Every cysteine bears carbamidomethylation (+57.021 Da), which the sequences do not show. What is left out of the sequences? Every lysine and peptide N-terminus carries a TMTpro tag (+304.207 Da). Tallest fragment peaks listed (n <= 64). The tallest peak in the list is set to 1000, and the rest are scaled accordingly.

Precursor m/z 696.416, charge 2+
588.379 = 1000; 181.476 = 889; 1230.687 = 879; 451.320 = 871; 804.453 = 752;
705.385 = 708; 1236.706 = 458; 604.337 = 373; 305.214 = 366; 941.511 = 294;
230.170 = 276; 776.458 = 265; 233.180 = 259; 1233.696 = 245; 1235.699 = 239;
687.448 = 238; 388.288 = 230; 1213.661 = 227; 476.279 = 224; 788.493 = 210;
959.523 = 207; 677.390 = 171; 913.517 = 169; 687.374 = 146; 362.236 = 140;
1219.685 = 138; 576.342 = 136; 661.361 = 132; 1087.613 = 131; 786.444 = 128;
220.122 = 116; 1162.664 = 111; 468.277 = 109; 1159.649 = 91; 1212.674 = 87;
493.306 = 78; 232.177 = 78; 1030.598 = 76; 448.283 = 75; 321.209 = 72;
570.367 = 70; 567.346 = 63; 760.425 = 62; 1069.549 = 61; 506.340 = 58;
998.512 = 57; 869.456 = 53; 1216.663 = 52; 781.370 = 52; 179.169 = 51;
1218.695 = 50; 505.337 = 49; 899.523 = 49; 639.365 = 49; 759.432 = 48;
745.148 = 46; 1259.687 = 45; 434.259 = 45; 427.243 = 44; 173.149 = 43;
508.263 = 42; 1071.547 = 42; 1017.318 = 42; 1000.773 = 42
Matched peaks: y1 at 451.32, y2 at 588.38, y3 at 687.45, y4 at 788.49, y6 at 1030.60, b1 at 362.24, b2 at 476.28, b3 at 604.34, b4 at 705.39, b5 at 804.45, b6 at 941.51, y2-H2O at 570.37, y5-NH3 at 899.52, b4-H2O at 687.37, b5-H2O at 786.44, a2 at 448.28, a3 at 576.34, a4 at 677.39, a5 at 776.46, a6 at 913.52, intact tag at 305.21
Rank 1: GNQTVHK
ID confidence: 0.99
PTMs: only the fixed ones; Calculated mass: 1390.8178 Da; Explained intensity: 51%; Cleavages seen: 6 of 6; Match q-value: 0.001; Taxon: Mus musculus; Precursor neutral mass: 1390.817 Da; Residues whose order the peaks leave open: none

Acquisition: Organisms in this study: Homo sapiens and Mus musculus. Sample conditions: run type: fraction series; material: hippocampus; tmt channels: wild type and Crbn knockout mice (4 each); fraction: 10. The protease used was trypsin. MS/MS on Orbitrap Eclipse, fragmentation by HCD.